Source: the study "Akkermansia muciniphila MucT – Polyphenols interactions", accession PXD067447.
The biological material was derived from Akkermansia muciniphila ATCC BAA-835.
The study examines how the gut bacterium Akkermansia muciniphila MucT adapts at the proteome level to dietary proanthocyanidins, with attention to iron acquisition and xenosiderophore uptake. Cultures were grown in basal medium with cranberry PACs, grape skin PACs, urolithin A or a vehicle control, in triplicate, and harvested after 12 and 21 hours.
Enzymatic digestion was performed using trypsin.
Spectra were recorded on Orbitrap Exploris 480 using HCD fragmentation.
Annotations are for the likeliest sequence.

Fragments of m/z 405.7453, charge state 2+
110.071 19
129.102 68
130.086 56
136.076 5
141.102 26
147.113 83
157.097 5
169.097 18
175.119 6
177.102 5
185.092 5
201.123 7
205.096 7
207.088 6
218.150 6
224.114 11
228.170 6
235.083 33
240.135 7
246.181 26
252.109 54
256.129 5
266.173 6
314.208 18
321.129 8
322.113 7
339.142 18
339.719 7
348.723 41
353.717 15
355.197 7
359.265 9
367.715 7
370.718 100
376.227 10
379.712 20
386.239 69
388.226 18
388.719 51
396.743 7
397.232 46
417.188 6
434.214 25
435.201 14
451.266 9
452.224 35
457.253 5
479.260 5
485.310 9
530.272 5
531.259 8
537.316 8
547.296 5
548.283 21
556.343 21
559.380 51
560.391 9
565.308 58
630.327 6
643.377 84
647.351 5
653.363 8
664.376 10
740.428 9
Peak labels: 147.113 = y1 +K, 246.181 = y2 +V, 359.265 = y3 +L, 559.380 = y5 +SI, 348.723 = y6++ +H, 252.109 = b2 +NH, 339.142 = b3 +S, 452.224 = b4 +I, 565.308 = b5 +L, 664.376 = b6 +V, 129.102 = y1-H2O, 130.086 = y1-NH3, 228.170 = y2-H2O, 339.719 = y6-H2O++, 235.083 = b2-NH3, 321.129 = b3-H2O, 322.113 = b3-NH3, 434.214 = b4-H2O, 435.201 = b4-NH3, 547.296 = b5-H2O, 548.283 = b5-NH3, 647.351 = b6-NH3, 224.114 = a2, 537.316 = a5, 396.743 = parent-H2O++, 397.232 = parent-NH3++, 201.123 = int SI, 314.208 = int SIL, 451.266 = int HSIL, 110.071 = imm H
Suggested sequence: NHSILVK
Match probability: 99%
Elemental formula: C36H63N11O10 | Mass error: +0.1 ppm | Bond coverage: 6 of 6 | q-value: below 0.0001 | Protein match: Aminotransferase (Amuc_1749, B2UML1) | Order taken from the database: none